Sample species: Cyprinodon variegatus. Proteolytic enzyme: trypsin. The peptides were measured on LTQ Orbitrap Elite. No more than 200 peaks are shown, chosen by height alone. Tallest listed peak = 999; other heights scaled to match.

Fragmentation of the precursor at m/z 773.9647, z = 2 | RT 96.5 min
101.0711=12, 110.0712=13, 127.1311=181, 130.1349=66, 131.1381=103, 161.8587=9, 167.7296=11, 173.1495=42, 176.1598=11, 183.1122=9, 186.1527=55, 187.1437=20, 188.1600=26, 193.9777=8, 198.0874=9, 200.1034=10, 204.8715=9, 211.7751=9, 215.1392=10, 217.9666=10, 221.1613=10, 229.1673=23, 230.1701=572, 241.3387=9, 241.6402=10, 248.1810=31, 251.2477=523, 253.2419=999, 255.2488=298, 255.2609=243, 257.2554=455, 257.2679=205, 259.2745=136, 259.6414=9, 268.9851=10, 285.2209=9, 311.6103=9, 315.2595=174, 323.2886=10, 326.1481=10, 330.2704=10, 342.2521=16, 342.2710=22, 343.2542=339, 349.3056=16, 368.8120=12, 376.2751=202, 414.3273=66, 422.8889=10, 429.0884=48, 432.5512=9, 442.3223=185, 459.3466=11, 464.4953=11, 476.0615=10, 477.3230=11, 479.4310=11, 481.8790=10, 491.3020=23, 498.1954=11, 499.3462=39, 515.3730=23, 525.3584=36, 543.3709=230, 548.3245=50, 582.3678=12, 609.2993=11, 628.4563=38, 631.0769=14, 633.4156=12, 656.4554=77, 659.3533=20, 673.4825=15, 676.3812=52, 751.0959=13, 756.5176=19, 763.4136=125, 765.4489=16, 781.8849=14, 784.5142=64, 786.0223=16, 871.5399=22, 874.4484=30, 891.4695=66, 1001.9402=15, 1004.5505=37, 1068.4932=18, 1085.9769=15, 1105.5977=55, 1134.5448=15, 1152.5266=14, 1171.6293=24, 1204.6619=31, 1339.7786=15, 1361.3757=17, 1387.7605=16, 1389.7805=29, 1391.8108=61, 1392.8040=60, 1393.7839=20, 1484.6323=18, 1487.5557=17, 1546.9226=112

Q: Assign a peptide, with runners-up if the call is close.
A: (tmt)-LVTLQSQGDK(tmt) [near certain]

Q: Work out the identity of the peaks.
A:
m/z 376.2751: y1
m/z 491.3020: y2
m/z 548.3245: y3
m/z 676.3812: y4
m/z 763.4136: y5
m/z 891.4695: y6
m/z 1004.5505: y7
m/z 1105.5977: y8
m/z 1204.6619: y9
m/z 343.2542: b1
m/z 442.3223: b2
m/z 543.3709: b3
m/z 656.4554: b4
m/z 784.5142: b5
m/z 871.5399: b6
m/z 659.3533: y4-NH3
m/z 874.4484: y6-NH3
m/z 525.3584: b3-H2O
m/z 315.2595: a1
m/z 414.3273: a2
m/z 515.3730: a3
m/z 628.4563: a4
m/z 756.5176: a5
m/z 765.4489: p-NH3 2+
m/z 1546.9226: p
m/z 101.0711: imm. Q
m/z 230.1701: intact tag
m/z 127.1311: reporter ion
m/z 130.1349: reporter ion
m/z 131.1381: reporter ion

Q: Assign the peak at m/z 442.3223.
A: The ion at m/z 442.3223 is b2, corresponding to the first 2 residues (LV), charge 1+.

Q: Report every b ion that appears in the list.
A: b1, b2, b3, b4, b5 and b6.

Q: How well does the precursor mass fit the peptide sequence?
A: Error in ppm: +1.1 (calculated m/z 773.9639).

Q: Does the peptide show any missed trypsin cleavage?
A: There are none.